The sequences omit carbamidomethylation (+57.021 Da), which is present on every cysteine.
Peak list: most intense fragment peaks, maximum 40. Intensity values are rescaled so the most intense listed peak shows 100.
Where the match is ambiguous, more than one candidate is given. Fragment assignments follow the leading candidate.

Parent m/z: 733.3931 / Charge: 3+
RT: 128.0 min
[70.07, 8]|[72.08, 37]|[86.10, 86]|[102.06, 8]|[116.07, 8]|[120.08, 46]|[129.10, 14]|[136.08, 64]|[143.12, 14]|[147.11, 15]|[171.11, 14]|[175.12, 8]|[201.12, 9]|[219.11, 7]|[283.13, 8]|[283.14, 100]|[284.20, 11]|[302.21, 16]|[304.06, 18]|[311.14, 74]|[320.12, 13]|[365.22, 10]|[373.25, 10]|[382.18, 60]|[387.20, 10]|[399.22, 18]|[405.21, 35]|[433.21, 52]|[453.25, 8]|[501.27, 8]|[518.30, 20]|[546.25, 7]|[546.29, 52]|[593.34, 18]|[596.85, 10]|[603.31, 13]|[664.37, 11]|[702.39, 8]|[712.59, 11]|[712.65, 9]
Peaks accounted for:
147.11: y1
365.22: y3
702.39: y12^2
311.14: b2
382.18: b3
129.10: y1-18
201.12: y2-17
283.14: a2
143.12: internal-AV-28
171.11: internal-AV
219.11: internal-FA
70.07: imm(P)
72.08: imm(V)
86.10: imm(L/I)
120.08: imm(F)
136.08: imm(Y)
Potential peptides:
1) YFAVNSIPDFRPDVLVFAK, strong, 90%
PTMs: none
Chemical formula: C106H156N24O27
Calculated mass: 2197.1572 Da
Error: +0.1 ppm
Bond coverage: 5 of 18
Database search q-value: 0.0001
Protein: 4-aminobutyrate transaminase (CNAG_02852, J9VQ60)
Position in protein: 290-308
Species: Cryptococcus neoformans
Measured neutral mass: 2197.157 Da

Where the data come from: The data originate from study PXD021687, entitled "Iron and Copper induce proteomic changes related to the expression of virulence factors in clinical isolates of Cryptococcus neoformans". The material is from Cryptococcus neoformans VNI. Sample details: strain: clinical isolate 2807 (VNI); material: cytoplasmic protein extract of yeast cells; medium: minimal medium. Proteins were subjected to digestion with trypsin. Data were collected on Q Exactive HF.